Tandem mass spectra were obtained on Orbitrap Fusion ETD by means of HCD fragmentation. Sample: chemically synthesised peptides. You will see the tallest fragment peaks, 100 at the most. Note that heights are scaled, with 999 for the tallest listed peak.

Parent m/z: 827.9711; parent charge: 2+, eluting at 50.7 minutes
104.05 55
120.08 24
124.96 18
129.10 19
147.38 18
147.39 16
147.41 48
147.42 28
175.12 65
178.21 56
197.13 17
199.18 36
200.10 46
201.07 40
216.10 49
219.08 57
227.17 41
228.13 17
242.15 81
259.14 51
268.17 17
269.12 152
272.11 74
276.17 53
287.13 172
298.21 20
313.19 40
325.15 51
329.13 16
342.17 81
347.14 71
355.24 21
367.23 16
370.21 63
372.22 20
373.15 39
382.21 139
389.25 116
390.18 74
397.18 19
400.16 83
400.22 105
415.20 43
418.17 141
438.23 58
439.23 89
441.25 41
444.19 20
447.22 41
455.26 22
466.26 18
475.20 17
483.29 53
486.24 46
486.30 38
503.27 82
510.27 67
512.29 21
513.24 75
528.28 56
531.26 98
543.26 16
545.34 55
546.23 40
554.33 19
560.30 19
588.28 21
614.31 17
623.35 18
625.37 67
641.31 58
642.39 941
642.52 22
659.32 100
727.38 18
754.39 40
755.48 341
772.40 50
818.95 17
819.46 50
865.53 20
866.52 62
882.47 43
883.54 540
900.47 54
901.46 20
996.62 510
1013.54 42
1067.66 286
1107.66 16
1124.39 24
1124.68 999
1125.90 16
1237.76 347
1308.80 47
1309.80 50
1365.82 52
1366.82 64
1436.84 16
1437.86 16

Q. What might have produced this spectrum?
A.
- MSAGALGALQLPGVLTR 99%

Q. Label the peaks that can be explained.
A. 175.12 -> y1, 276.17 -> y2, 389.25 -> y3, 545.34 -> y5, 642.39 -> y6, 755.48 -> y7, 883.54 -> y8, 996.62 -> y9, 1067.66 -> y10, 1124.68 -> y11, 1237.76 -> y12, 1308.80 -> y13, 1365.82 -> y14, 219.08 -> b2, 347.14 -> b4, 418.17 -> b5, 531.26 -> b6, 588.28 -> b7, 659.32 -> b8, 772.40 -> b9, 900.47 -> b10, 1013.54 -> b11, 259.14 -> y2-NH3, 372.22 -> y3-NH3, 625.37 -> y6-NH3, 865.53 -> y8-H2O, 554.33 -> y11-NH3++, 201.07 -> b2-H2O, 272.11 -> b3-H2O, 329.13 -> b4-H2O, 400.16 -> b5-H2O, 513.24 -> b6-H2O, 641.31 -> b8-H2O, 754.39 -> b9-H2O, 390.18 -> a5, 503.27 -> a6, 819.46 -> precursor-NH3++, 200.10 -> internal AGA, 216.10 -> internal SAG, 242.15 -> internal LQ, 268.17 -> internal LPG, 287.13 -> internal SAGA, 313.19 -> internal ALQ, 355.24 -> internal LQL, 367.23 -> internal LPGV, 370.21 -> internal GALQ, 104.05 -> Imm-M, 901.46 -> b10 iso1, 1309.80 -> y13 iso1, 1366.82 -> y14 iso1

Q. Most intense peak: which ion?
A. The peak at m/z 1124.68 is assigned to y11, which represents the last 11 residues (GALQLPGVLTR), charge 1+.

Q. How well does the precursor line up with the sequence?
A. Theoretical m/z = 827.9691, thus error = +2.4 ppm.

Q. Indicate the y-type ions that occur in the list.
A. y1, y2, y3, y5, y6, y7, y8, y9, y10, y11, y12, y13 and y14.